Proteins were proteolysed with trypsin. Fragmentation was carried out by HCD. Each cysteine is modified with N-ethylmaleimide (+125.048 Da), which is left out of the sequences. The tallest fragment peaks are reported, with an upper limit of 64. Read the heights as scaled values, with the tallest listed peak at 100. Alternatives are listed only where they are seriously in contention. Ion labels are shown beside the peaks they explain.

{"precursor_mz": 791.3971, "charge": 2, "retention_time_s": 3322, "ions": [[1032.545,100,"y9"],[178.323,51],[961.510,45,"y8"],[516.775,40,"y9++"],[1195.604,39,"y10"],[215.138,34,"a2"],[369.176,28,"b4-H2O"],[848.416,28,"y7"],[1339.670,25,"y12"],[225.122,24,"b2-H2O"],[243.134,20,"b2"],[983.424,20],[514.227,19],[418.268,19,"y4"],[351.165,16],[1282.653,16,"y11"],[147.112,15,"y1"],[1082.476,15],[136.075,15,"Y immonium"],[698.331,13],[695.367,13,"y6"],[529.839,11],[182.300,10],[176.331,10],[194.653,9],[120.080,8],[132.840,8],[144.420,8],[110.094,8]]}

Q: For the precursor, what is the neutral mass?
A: 1580.780 Da [(m/z − 1.00728) × 2].

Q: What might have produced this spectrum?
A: ELGSYALH(ox)NYTAVK
Match probability: 90%